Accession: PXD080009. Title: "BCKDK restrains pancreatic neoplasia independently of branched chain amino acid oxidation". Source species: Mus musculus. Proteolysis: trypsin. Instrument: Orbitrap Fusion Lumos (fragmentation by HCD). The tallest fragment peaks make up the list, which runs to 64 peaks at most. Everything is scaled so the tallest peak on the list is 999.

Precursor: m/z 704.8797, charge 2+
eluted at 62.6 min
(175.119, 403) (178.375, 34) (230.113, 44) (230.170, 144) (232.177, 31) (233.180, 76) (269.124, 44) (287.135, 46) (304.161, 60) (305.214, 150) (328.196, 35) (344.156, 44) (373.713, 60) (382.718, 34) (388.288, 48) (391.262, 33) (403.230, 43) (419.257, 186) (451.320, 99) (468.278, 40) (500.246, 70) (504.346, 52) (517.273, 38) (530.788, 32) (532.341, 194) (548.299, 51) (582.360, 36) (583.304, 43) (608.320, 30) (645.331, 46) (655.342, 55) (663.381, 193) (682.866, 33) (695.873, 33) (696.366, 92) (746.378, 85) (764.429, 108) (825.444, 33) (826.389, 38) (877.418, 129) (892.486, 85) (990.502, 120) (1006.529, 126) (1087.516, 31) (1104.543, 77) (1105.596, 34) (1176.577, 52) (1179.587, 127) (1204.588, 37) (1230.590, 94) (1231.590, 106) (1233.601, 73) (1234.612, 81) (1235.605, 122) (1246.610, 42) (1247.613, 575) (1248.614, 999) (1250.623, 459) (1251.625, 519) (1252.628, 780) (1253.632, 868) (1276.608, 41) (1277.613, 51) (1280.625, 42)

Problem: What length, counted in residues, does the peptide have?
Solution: The peptide has 9 residues.

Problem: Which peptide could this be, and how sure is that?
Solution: (tmtpro)-NIMTQNVER
How sure: very high, 99%

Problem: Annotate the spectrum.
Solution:
175.119 → y1
532.341 → b2
663.381 → b3
419.257 → b1
305.214 → whole tag
877.418 → y7
1006.529 → b6
990.502 → y8
764.429 → b4
696.366 → prec-NH3++
892.486 → b5
746.378 → y6
500.246 → y4-NH3
304.161 → y2
504.346 → a2
645.331 → y5
287.135 → y2-NH3
344.156 → internal TQN
403.230 → y3
517.273 → y4
1105.596 → b7
391.262 → a1
695.873 → prec-H2O++

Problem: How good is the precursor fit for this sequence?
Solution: The expected m/z is 704.8805, making the error -1.2 ppm.